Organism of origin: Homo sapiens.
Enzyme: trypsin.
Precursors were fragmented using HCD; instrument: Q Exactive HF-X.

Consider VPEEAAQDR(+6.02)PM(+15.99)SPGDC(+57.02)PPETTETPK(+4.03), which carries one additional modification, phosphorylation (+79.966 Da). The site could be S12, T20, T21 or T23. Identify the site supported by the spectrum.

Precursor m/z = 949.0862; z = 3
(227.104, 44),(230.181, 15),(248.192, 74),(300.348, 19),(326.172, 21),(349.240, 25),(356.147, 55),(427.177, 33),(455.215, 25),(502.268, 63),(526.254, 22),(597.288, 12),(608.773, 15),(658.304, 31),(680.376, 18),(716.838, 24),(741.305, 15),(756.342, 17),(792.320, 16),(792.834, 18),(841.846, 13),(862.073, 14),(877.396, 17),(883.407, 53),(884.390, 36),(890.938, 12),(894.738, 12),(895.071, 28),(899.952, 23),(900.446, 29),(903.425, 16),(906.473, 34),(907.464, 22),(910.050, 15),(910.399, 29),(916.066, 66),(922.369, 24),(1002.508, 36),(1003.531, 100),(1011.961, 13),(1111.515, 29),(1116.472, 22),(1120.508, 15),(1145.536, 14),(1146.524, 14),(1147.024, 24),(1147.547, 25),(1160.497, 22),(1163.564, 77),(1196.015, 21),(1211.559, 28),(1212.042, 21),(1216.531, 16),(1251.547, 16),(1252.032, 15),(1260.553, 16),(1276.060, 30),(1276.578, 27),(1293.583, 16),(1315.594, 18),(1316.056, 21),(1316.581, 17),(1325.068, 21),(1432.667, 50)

So it is S12: VPEEAAQDR(+6.02)PM(+15.99)S(+79.97)PGDC(+57.02)PPETTETPK(+4.03). It is S12, and not T20, that fits y9^2 at 502.268, y9 at 1003.531 and y10 at 1163.564. y9^2 at 502.268, y9 at 1003.531 and y10 at 1163.564 can be explained by S12 but not by T21. There is a fit between y9^2 at 502.268, y9 at 1003.531 and y10 at 1163.564 and S12, and none between y9^2 at 502.268, y9 at 1003.531 and y10 at 1163.564 and T23.

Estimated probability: 99%
Explained peaks: y9 1003.53, y10 1163.56, y2 248.19, y24^3 916.07, y9^2 502.27, int. PEE 356.15, y13 1432.67, int. PE 227.10, b9 1002.51, y8 906.47, b12-H3PO4^2 658.30, y23-H3PO4^2 1276.06, y20-H3PO4^2 1111.52, y22-H3PO4^2 1211.56, b4 455.22, y3 349.24, y16^2 922.37, y21-H3PO4^2 1147.02, y13^2 716.84, y19-NH3^2 1116.47, y20^2 1160.50, b5 526.25, b3 326.17, y23-H2O^2 1316.06, y21^2 1196.02, y23^2 1325.07, b12-H3PO4 1315.59, y6 680.38, y22-H2O^2 1251.55, y22^2 1260.55, y2-H2O 230.18, y22-NH3^2 1252.03, y10-NH3 1146.52, y10-H2O 1145.54, y18-H3PO4^2 1011.96, b15^2 841.85, b6 597.29